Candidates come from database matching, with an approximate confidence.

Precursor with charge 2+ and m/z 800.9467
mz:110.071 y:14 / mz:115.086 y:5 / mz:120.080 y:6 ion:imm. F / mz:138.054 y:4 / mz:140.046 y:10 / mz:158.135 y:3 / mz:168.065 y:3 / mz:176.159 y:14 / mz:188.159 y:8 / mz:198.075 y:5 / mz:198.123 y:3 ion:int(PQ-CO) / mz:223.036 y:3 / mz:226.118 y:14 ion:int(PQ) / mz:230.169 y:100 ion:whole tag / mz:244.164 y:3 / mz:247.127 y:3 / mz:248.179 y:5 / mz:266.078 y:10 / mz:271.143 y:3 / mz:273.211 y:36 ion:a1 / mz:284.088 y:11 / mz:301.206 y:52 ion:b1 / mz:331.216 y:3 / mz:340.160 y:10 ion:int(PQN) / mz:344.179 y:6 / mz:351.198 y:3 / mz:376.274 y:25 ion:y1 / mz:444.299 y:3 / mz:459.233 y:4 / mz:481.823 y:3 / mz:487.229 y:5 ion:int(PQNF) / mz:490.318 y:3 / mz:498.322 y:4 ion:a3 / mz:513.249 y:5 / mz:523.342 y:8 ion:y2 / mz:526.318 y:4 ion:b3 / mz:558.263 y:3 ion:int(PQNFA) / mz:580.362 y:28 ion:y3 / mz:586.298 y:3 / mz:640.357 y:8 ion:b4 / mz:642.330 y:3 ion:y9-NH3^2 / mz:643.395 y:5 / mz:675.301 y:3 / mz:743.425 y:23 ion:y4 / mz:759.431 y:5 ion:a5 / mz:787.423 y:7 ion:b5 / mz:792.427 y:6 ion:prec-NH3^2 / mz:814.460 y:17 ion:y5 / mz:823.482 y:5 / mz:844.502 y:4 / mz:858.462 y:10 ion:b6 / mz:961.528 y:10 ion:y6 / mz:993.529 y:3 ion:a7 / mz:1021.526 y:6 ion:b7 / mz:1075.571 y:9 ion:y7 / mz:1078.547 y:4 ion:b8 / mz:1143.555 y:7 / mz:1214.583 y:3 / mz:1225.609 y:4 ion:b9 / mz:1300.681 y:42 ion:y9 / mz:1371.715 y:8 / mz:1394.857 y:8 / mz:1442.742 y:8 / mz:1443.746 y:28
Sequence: (tmt)-APQNFAYGFK(tmt) [99%]
PTMs: a TMT 6/10/11-plex tag on the N-terminus and a TMT 6/10/11-plex tag on K10
Elemental formula: C71[13C]8H115N15[15N]2O18
Calculated monoisotopic mass: 1599.8815 Da
Precursor error: -1.7 ppm
Explained intensity: 68%
From protein: 26S proteasome regulatory subunit RPN3 (NEMVEDRAFT_v1g233482, A7SQQ7)
Measured neutral mass: 1599.879 Da

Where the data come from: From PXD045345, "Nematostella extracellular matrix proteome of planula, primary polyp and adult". The sample was taken from Nematostella vectensis. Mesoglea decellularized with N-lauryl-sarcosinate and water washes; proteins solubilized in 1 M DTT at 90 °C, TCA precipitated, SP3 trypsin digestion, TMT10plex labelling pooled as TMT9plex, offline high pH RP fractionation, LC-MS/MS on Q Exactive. Sample conditions: material: decellularized mesoglea (extracellular matrix). Proteins were subjected to digestion with trypsin. Analysis was carried out on Q Exactive.